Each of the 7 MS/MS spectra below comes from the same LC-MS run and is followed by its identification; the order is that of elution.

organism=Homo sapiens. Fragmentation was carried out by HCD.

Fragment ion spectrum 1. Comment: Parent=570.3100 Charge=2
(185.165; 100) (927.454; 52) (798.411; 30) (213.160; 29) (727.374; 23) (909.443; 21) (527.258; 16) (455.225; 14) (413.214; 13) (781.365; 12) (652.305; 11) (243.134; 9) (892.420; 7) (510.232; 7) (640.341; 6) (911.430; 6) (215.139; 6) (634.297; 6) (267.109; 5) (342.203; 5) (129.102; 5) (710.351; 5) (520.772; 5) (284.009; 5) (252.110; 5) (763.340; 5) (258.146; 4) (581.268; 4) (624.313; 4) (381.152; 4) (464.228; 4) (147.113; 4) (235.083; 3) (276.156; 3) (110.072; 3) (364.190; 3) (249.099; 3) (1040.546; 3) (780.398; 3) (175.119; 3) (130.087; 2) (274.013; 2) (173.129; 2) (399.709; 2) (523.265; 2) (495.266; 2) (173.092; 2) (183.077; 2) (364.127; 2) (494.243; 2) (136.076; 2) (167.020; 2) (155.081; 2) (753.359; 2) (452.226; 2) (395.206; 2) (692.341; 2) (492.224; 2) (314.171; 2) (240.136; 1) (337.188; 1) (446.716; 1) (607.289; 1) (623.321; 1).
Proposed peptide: VIEASINHEK, 99%
Chemical formula: C49H82N14O17 | Matched intensity: 80% | Bonds covered: 9 of 9 | Residues whose order the peaks leave open: none
Peak annotations: 185.165 is a2, 927.454 is y8, 798.411 is y7, 213.160 is b2, 727.374 is y6, 909.443 is y8-H2O, 527.258 is y4, 455.225 is y8-H2O²⁺, 413.214 is y3, 243.134 is internal IE, 510.232 is y4-NH3, 640.341 is y5, 215.139 is internal IE-CO, 267.109 is internal HE, 342.203 is b3, 129.102 is y1-H2O, 710.351 is y6-NH3, 520.772 is y9²⁺, 252.110 is internal NH, 258.146 is y2-H2O, 381.152 is internal NHE, 464.228 is y8²⁺, 147.113 is y1, 276.156 is y2, 110.072 is immonium H, 364.190 is y6²⁺, 249.099 is internal HE-H2O, 1040.546 is y9, 780.398 is y7-H2O, 130.087 is y1-NH3, 399.709 is y7²⁺, 452.226 is internal SINH, 395.206 is y3-H2O, 314.171 is internal IEA, 623.321 is y5-NH3

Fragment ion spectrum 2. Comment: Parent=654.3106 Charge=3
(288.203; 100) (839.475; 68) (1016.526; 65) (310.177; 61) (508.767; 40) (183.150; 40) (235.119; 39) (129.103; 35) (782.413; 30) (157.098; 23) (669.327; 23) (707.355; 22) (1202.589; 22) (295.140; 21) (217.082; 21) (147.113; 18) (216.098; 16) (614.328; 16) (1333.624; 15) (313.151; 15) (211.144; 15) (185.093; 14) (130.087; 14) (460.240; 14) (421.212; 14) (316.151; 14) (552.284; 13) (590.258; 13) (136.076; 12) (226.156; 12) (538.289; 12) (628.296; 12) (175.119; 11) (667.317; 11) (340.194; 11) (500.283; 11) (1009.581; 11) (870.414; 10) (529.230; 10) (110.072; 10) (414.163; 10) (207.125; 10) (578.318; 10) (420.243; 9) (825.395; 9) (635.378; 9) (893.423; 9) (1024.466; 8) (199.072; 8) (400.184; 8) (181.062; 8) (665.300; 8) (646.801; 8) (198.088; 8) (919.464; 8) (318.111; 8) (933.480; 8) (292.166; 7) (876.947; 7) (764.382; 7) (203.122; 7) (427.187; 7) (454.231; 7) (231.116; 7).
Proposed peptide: PSQSEVMGEPHLMVEYK, 99%
Chemical formula: C85H133N21O28S2 | Matched intensity: 62% | Bonds covered: 13 of 16 | Residues whose order the peaks leave open: P1-S2, G8-E9, V14-E15
Peak annotations: 1016.526 is y8, 310.177 is y2, 508.767 is y8²⁺, 235.119 is internal PH, 129.103 is y1-H2O, 782.413 is y6, 157.098 is a2, 669.327 is y5, 707.355 is internal PHLMVE, 1202.589 is y10, 295.140 is b3-H2O, 217.082 is internal SE, 147.113 is y1, 216.098 is internal SQ, 1333.624 is y11, 313.151 is b3, 185.093 is b2, 130.087 is y1-NH3, 460.240 is y7²⁺, 421.212 is y3-H2O, 316.151 is internal SEV, 590.258 is b11²⁺, 136.076 is immonium Y, 538.289 is y4, 628.296 is b6, 667.317 is y11²⁺, 529.230 is b5, 110.072 is immonium H, 207.125 is internal PH-CO, 199.072 is internal SE-H2O, 400.184 is b4, 646.801 is b12²⁺, 198.088 is internal SQ-H2O, 919.464 is y7, 318.111 is internal MGE, 292.166 is y2-H2O, 203.122 is internal VM-CO, 231.116 is internal VM

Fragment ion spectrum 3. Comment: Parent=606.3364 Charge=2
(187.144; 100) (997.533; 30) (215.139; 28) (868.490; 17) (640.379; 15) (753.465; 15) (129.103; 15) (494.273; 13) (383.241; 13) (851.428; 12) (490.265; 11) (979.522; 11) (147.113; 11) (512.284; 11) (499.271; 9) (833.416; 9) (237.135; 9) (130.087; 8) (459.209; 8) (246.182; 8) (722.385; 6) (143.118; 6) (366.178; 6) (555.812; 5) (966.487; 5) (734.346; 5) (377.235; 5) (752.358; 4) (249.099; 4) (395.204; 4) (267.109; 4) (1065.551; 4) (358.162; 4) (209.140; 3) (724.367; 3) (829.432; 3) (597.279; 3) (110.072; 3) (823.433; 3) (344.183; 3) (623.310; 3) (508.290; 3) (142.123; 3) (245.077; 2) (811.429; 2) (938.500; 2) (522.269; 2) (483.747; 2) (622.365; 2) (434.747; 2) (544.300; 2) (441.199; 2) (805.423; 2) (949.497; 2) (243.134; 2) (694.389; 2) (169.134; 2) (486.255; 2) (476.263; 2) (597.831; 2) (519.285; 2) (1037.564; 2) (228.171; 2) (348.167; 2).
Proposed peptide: TLEDIKEHVK, 99%
Chemical formula: C53H90N14O18 | Matched intensity: 85% | Bonds covered: 9 of 9 | Residues whose order the peaks leave open: none
Peak annotations: 187.144 is a2, 997.533 is y8, 215.139 is b2, 868.490 is y7, 640.379 is y5, 753.465 is y6, 129.103 is y1-H2O, 494.273 is y4-H2O, 383.241 is y3, 490.265 is y8-H2O²⁺, 979.522 is y8-H2O, 147.113 is y1, 512.284 is y4, 499.271 is y8²⁺, 237.135 is internal HV, 130.087 is y1-NH3, 459.209 is b4, 246.182 is y2, 366.178 is internal EHV, 555.812 is y9²⁺, 966.487 is b8, 377.235 is y6²⁺, 249.099 is internal EH-H2O, 395.204 is internal KEH, 267.109 is internal EH, 1065.551 is b9, 358.162 is internal LED, 209.140 is internal HV-CO, 829.432 is b7, 110.072 is immonium H, 344.183 is b3, 508.290 is internal IKEH, 245.077 is internal ED, 811.429 is b7-H2O, 938.500 is a8, 483.747 is b8²⁺, 622.365 is y5-H2O, 434.747 is y7²⁺, 441.199 is b4-H2O, 243.134 is internal LE, 486.255 is internal EDIK, 1037.564 is a9, 228.171 is y2-H2O, 348.167 is internal EHV-H2O

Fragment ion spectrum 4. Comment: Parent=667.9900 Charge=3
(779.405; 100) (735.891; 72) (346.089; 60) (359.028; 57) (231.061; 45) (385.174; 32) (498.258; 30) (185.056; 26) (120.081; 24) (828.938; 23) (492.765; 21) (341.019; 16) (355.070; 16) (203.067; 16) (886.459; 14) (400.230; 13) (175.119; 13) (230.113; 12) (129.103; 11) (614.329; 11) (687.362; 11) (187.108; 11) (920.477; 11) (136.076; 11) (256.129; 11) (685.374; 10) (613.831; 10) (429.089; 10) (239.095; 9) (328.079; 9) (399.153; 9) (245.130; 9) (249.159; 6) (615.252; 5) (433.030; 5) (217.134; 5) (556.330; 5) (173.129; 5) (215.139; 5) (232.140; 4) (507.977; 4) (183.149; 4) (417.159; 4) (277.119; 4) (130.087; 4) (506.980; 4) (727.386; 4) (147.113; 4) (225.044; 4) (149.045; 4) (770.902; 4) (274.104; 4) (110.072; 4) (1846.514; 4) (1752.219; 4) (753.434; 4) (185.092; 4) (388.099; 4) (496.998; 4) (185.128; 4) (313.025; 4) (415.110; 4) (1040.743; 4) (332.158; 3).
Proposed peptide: DDDVSPFLEGLEERPQR, 99%
Chemical formula: C85H132N24O32 | Matched intensity: 57% | Bonds covered: 11 of 16 | Residues whose order the peaks leave open: L8-E9, G10-E12, P15-Q16
Peak annotations: 779.405 is y13²⁺, 735.891 is y12²⁺, 346.089 is b3, 231.061 is b2, 120.081 is immonium F, 828.938 is y14²⁺, 492.765 is y8²⁺, 203.067 is a2, 886.459 is y15²⁺, 400.230 is y3, 175.119 is y1, 614.329 is y10²⁺ 13C, 687.362 is y11²⁺, 187.108 is internal VS, 685.374 is y5, 613.831 is y10²⁺, 328.079 is b3-H2O, 245.130 is internal PF, 217.134 is internal PF-CO, 556.330 is y4, 417.159 is internal DDVS, 185.092 is internal SP, 332.158 is internal SPF

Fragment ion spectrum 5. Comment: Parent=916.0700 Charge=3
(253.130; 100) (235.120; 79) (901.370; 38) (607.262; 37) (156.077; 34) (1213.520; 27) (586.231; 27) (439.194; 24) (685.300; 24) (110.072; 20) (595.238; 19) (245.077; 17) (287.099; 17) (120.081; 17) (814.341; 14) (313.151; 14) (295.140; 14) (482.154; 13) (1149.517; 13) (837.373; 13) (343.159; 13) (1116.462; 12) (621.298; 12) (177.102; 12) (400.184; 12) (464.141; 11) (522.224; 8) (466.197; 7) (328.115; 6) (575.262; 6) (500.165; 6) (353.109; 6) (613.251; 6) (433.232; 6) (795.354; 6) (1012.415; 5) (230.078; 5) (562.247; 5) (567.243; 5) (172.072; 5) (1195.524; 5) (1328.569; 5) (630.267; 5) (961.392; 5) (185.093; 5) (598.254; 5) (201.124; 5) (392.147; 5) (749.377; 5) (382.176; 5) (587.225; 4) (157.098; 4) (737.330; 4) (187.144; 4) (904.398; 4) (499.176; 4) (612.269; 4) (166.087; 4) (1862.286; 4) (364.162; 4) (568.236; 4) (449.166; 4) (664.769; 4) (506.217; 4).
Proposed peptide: GNDETIGFEDILNDPSQSEVM[+15.9949]GEPH, 99%
Chemical formula: C114H172N30O47S | Matched intensity: 81% | Bonds covered: 14 of 24 | Residues whose order the peaks leave open: G1-N2, E4-I6, G7-N13, S16-Q17
Peak annotations: 253.130 is y2, 235.120 is y2-H2O, 901.370 is y8, 607.262 is y11²⁺, 156.077 is y1, 1213.520 is y11, 586.231 is y5, 439.194 is y4, 685.300 is y6, 110.072 is immonium H, 245.077 is internal DE, 287.099 is b3, 120.081 is immonium F, 814.341 is y7, 313.151 is internal PSQ, 295.140 is internal PSQ-H2O, 1149.517 is y11-CH4SO, 837.373 is y8-CH4SO, 343.159 is internal LND, 1116.462 is y10, 621.298 is y6-CH4SO, 400.184 is internal PSQS, 575.262 is y11-CH4SO²⁺, 500.165 is b5-NH3, 613.251 is b6-NH3, 1012.415 is y9-NH3, 230.078 is internal ND, 172.072 is b2, 630.267 is b6, 185.093 is internal PS, 598.254 is y11-H2O²⁺, 392.147 is internal FED, 382.176 is y3, 157.098 is internal PS-CO, 499.176 is b5-H2O, 612.269 is b6-H2O, 364.162 is y3-H2O, 449.166 is internal GFED, 664.769 is y12²⁺, 506.217 is y9-H2O²⁺

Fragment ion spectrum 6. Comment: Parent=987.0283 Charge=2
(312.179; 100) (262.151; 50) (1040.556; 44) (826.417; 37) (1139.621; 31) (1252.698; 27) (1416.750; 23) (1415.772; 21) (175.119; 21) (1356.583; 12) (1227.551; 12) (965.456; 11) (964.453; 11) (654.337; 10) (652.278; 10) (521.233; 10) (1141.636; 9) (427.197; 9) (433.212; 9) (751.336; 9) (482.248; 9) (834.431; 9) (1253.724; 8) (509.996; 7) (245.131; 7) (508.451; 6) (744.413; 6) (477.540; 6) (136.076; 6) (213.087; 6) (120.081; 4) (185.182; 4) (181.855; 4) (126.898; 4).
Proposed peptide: GSSGGVIYLVTITAAGVDHR, 90%
Chemical formula: C86H141N25O28 | Matched intensity: 57% | Bonds covered: 9 of 19 | Residues whose order the peaks leave open: G1-I7, T11-I12, T13-A14, A15-V17
Peak annotations: 312.179 is y2, 1040.556 is y10, 826.417 is y8, 1139.621 is y11, 1252.698 is y12, 1415.772 is y13, 175.119 is y1, 654.337 is y6, 427.197 is y3, 834.431 is b9, 136.076 is immonium Y

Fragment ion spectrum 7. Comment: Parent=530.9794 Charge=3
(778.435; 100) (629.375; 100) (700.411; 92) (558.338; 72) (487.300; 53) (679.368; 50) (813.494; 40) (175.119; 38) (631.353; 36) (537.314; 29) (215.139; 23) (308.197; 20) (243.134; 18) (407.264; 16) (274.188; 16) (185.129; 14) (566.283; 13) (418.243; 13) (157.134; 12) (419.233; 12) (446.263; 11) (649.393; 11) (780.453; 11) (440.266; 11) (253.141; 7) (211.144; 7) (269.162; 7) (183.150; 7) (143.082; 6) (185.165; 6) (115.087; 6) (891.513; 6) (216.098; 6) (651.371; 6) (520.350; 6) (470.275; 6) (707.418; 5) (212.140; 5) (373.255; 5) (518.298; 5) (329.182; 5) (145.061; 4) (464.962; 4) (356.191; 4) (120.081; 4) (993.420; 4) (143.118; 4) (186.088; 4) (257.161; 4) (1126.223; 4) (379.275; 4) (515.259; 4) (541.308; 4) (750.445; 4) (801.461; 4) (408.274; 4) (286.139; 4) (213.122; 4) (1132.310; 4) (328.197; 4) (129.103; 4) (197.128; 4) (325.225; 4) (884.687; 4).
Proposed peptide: LEEPPLVLAAANVVR, 99%
Chemical formula: C72H123N19O21 | Matched intensity: 75% | Bonds covered: 11 of 14 | Residues whose order the peaks leave open: L1-E2, E3-P5
Peak annotations: 778.435 is b7, 629.375 is y6, 700.411 is y7, 558.338 is y5, 487.300 is y4, 679.368 is b6, 813.494 is y8, 175.119 is y1, 215.139 is a2, 308.197 is internal PPL, 243.134 is b2, 407.264 is internal PPLV, 274.188 is y2, 185.129 is internal LA, 566.283 is b5, 157.134 is internal LA-CO, 211.144 is internal PL, 183.150 is internal PL-CO, 143.082 is internal AA, 115.087 is internal AA-CO, 891.513 is b8, 651.371 is a6, 520.350 is internal PPLVL, 470.275 is y4-NH3, 373.255 is y3, 356.191 is internal AANV, 186.088 is internal AN, 257.161 is y2-NH3, 541.308 is y5-NH3, 750.445 is a7